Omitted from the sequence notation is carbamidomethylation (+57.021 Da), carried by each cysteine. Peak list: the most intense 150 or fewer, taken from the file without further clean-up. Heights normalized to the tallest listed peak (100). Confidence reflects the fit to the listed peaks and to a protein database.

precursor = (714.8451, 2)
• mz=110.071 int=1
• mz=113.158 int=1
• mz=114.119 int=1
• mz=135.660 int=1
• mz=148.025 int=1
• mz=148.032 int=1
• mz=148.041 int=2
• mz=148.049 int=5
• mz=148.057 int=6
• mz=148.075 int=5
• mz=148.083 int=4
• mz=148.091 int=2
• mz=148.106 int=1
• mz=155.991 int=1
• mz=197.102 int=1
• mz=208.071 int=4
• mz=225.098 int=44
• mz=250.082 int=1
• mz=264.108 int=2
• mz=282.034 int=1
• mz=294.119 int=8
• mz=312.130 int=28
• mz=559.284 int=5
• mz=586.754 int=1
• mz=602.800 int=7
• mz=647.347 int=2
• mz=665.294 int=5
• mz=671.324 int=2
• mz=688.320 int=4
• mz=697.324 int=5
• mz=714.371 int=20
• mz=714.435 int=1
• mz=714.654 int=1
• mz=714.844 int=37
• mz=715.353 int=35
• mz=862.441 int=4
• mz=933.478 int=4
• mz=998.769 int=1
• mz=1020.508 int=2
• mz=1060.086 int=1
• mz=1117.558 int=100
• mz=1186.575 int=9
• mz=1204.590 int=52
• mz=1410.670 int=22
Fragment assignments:
647.347  y6
862.441  y8 +SQ
933.478  y9 +A
1020.508  y10 +S
1117.558  y11 +P
559.284  y11^2
1204.590  y12 +S
602.800  y12^2
671.324  y13^2 +H
225.098  b2 +SH
312.130  b3 +S
1186.575  y12-H2O
294.119  b3-H2O
197.102  a2
714.844  p^2
110.071  imm H
Top hit: SHSPSASQSGSQLR 99%
Elemental formula: C56H93N21O23 | Error: +0.2 ppm | Bonds covered: 7 of 13 | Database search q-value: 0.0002 | Protein match: LIM domain only protein 7 (LMO7, Q8WWI1) | Location: 1591-1604 | Taxon: Homo sapiens | Stretches of unproven order: S7-Q8, S9-R14

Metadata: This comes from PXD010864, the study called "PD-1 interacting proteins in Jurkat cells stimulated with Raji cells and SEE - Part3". The sample derives from Homo sapiens. Sample details: strain: Jurkat T cells with Raji B cells; material: cell lysate; extract: Strep-Tactin affinity purification of PD-1 complexes. The protease used was trypsin. Acquisition instrument: Orbitrap Fusion Lumos. The software merged each recognised isotope cluster into one peak at charge 1.